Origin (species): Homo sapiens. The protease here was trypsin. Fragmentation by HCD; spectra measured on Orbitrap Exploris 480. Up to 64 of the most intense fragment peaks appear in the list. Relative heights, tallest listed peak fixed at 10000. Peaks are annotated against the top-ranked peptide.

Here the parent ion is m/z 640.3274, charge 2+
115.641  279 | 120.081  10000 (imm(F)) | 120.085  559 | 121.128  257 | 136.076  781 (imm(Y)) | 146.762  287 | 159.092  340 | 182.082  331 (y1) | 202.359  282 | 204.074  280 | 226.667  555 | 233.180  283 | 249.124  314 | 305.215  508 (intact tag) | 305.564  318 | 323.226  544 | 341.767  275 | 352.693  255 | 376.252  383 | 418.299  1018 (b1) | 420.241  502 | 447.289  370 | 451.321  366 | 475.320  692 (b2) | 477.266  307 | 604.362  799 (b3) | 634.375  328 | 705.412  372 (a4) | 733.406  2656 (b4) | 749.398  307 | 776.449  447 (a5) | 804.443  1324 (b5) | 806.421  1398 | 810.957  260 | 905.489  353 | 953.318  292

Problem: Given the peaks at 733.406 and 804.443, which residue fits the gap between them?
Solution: Gap 71.037: alanine (A), residue mass 71.037.

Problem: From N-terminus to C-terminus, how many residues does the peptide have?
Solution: Peptide length = 8 residues.

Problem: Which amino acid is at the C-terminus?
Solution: Residue: tyrosine (Y).

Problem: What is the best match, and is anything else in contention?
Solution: (tmtpro)-LGEEAFFY
ID confidence: very high, 98%
Other contenders: nothing close

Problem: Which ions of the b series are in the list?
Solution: b1, b2, b3, b4 and b5.

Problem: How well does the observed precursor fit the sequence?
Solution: Expected m/z 640.3301; deviation -4.3 ppm.